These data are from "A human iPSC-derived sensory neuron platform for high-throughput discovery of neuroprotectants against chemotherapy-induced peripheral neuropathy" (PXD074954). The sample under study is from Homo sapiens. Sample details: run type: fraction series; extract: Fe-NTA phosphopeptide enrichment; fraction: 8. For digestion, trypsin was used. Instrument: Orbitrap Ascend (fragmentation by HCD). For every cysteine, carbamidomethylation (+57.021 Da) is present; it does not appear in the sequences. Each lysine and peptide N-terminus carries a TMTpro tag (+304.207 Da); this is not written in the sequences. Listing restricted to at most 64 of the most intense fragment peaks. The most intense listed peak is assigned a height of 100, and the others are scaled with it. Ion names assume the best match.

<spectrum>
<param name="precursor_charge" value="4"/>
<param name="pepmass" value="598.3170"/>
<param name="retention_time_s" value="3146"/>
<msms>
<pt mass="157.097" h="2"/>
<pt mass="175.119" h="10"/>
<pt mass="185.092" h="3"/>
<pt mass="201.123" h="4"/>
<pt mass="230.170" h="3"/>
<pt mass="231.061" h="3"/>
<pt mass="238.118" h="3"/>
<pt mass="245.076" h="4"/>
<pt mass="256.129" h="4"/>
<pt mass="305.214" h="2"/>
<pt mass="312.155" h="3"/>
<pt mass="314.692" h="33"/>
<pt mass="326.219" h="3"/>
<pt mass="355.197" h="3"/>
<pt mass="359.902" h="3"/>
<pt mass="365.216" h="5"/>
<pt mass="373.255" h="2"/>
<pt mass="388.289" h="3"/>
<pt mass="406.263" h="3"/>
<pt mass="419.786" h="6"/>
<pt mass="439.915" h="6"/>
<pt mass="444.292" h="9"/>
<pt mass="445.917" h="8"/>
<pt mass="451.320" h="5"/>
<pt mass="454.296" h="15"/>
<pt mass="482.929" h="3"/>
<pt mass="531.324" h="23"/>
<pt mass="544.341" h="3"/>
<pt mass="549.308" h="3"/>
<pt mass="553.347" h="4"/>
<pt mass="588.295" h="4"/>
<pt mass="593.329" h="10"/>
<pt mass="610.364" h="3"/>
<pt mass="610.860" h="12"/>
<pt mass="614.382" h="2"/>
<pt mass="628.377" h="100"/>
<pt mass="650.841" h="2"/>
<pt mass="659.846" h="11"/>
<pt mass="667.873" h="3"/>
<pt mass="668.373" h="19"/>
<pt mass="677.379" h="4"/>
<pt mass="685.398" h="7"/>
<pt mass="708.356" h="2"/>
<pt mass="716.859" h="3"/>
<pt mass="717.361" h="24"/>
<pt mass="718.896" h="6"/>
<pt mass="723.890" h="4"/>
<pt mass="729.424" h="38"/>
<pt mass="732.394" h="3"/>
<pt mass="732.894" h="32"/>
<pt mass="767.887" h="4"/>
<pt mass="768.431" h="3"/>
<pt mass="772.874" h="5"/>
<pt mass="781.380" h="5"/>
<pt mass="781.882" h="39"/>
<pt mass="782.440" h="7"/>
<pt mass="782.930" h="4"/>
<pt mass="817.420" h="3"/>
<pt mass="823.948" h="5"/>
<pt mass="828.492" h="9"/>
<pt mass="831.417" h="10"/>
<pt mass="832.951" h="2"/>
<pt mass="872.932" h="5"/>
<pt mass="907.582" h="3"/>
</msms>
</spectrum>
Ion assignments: 175.119 (y1 +R), 373.255 (y3 +VV), 444.292 (y4 +A), 531.324 (y5 +S), 628.377 (y6 +P), 314.692 (y6++), 729.424 (y7 +T), 365.216 (y7++), 828.492 (y8 +V), 406.263 (b1 +T), 419.786 (b2++ +K), 659.846 (b6++), 717.361 (b7++ +D), 781.882 (b8++ +E), 831.417 (b9++ +V), 610.364 (y6-H2O), 907.582 (b3-H3PO4), 454.296 (b3-H3PO4++), 553.347 (b5-H3PO4++), 593.329 (b5-H2O++), 610.860 (b6-H3PO4++), 650.841 (b6-H2O++), 668.373 (b7-H3PO4++), 708.356 (b7-H2O++), 732.894 (b8-H3PO4++), 772.874 (b8-H2O++), 832.951 (b10-H3PO4++), 872.932 (b10-H2O++), 157.097 (internal PS-CO), 185.092 (internal PS), 201.123 (internal VT), 231.061 (internal DD), 238.118 (internal PSA-H2O), 245.076 (internal DE), 256.129 (internal PSA), 355.197 (internal PSAV), 305.214 (whole tag)
Match: TKS[Phospho]PTDDEVTPSAVVR
Confidence: very strong, 98%
Mods: phosphorylation on S3
Chemical formula: C87[13C]14H171N22[15N]4O37P
Theoretical neutral mass: 2389.2387 Da
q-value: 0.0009
Source protein: Pleckstrin homology domain-containing family A member 6 (PLEKHA6, Q9Y2H5)
Protein positions: 775-790
Order not fixed by the main ion series: S3-D6